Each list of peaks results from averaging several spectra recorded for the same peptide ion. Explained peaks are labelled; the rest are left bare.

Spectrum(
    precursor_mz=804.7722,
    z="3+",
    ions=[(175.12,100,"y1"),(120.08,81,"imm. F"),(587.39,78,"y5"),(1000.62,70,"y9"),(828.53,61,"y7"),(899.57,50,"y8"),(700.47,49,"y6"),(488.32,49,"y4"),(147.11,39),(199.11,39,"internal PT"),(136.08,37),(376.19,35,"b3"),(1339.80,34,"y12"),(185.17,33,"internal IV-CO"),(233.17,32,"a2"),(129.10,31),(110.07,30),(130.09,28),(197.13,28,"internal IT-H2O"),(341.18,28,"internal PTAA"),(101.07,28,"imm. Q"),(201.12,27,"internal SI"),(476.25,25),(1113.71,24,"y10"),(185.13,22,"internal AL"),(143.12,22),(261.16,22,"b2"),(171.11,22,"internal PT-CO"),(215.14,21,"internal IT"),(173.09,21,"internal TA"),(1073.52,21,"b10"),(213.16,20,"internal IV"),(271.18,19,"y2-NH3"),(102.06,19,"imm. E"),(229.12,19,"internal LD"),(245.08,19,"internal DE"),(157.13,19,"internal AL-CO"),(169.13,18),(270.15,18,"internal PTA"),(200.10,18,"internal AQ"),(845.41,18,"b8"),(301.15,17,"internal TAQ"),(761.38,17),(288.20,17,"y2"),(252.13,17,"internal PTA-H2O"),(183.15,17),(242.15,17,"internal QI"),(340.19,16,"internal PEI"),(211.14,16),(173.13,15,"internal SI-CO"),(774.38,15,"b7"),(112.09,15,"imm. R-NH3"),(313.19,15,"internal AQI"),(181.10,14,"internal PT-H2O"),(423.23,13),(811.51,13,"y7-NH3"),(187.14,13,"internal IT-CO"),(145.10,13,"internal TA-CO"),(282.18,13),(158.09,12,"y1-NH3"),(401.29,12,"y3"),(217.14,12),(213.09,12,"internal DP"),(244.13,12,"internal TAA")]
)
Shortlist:
  LFDEPTAALDPEITAQIVSIIR, 99%
PTMs: none
Backbone bonds with an ion: 15 of 21
Protein: Arginine transport ATP-binding protein ArtP (artP, P0AAF6)
Protein's organism: Escherichia coli
Residues the ladder does not order: L1-F2, E4-A7, L9-D10, P11-E12

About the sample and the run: Sample species: Escherichia coli. Fragmentation by HCD.